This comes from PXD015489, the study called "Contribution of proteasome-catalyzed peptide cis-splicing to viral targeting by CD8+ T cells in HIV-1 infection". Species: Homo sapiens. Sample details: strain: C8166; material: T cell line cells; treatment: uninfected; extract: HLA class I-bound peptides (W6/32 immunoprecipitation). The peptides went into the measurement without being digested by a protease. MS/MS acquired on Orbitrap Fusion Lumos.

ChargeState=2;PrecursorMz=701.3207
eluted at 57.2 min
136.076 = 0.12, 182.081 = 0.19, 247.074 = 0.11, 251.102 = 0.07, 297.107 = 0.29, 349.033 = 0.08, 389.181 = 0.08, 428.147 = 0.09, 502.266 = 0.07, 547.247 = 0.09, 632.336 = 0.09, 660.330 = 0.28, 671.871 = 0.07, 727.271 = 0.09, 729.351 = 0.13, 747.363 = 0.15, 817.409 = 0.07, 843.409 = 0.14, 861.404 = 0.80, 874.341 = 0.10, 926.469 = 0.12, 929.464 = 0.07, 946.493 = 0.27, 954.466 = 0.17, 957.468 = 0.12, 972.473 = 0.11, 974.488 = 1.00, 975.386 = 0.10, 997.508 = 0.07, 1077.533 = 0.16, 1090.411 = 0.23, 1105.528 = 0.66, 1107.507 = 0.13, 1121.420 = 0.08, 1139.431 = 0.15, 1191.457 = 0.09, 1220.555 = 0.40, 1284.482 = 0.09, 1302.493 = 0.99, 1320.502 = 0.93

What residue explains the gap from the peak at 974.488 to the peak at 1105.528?
Here the gap is 131.040, a match for methionine (M) with its residue mass of 131.040.

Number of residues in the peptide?
12 residues.

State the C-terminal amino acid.
Tyrosine (Y).

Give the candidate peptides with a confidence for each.
  RTDSSISNLMDY: 99%

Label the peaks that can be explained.
Y immonium = 136.076, y1+ = 182.081, internal MD = 247.074, y2+ = 297.107, y3+ = 428.147, b5+ = 547.247, a6+ = 632.336, b6+ = 660.330, b7-H2O+ = 729.351, b7+ = 747.363, b8+ = 861.404, a9+ = 946.493, b9-NH3+ = 957.468, b9+ = 974.488, a10+ = 1077.533, b10+ = 1105.528, b11+ = 1220.555

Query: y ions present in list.
y1, y2 and y3.

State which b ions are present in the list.
b5, b6, b7, b8, b9, b10 and b11.

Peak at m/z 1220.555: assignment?
The peak at m/z 1220.555 is assigned to b11+, which represents the first 11 residues (RTDSSISNLMD), charge 1+.